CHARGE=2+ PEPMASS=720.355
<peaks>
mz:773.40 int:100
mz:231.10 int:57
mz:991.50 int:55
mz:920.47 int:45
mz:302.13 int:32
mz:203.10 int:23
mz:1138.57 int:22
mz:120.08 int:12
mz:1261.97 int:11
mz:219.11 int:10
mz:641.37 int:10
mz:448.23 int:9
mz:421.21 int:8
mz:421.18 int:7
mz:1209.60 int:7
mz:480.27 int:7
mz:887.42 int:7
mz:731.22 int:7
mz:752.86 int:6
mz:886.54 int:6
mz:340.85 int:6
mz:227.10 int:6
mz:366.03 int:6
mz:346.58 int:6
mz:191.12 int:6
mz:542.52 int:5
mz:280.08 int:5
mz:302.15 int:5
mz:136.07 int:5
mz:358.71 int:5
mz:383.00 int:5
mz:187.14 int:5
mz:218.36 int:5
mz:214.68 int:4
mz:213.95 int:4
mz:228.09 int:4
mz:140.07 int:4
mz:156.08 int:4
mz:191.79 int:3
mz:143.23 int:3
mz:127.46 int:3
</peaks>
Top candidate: TEAFAFPEVAMAR
Confidence: 0.99
Alternatives: none
Chemical formula: C65H98N16O19S; Explained intensity: 71%; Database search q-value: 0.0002; Protein match: Heterodisulfide reductase (THSYN_16435, A0A2K8U9W9); Protein positions: 76-88; Protein's organism: Candidatus Thiodictyon; Measured neutral mass: 1438.695 Da
Fragment annotation:
<peaks>
mz:773.40 int:100 y(7)
mz:231.10 int:57 b(2)
mz:991.50 int:55 y(9)
mz:920.47 int:45 y(8)
mz:302.13 int:32 b(3)
mz:203.10 int:23 a(2)
mz:1138.57 int:22 y(10)
mz:120.08 int:12 imm. F
mz:1261.97 int:11 ?
mz:219.11 int:10 internal-AF
mz:641.37 int:10 ?
mz:448.23 int:9 y(4)
mz:421.21 int:8 ?
mz:421.18 int:7 ?
mz:1209.60 int:7 y(11)
mz:480.27 int:7 ?
mz:887.42 int:7 ?
mz:731.22 int:7 ?
mz:752.86 int:6 ?
mz:886.54 int:6 ?
mz:340.85 int:6 ?
mz:227.10 int:6 internal-PE
mz:366.03 int:6 ?
mz:346.58 int:6 ?
mz:191.12 int:6 internal-AF-CO
mz:542.52 int:5 ?
mz:280.08 int:5 ?
mz:302.15 int:5 ?
mz:136.07 int:5 ?
mz:358.71 int:5 ?
mz:383.00 int:5 ?
mz:187.14 int:5 ?
mz:218.36 int:5 ?
mz:214.68 int:4 ?
mz:213.95 int:4 ?
mz:228.09 int:4 ?
mz:140.07 int:4 ?
mz:156.08 int:4 ?
mz:191.79 int:3 ?
mz:143.23 int:3 ?
mz:127.46 int:3 ?
</peaks>

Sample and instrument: The sample analysed here came from Candidatus Thiodictyon syntrophicum str. Cad16. Experimental condition: strain: Cad16T; genome: GCA_002813775.1; material: cells from in situ dialysis bag culture; medium: autotrophic Pfennig's medium II; setting: Lake Cadagno chemocline, in situ. Protein cleavage by trypsin. Peptides were fragmented with HCD and the spectra were recorded on Q Exactive.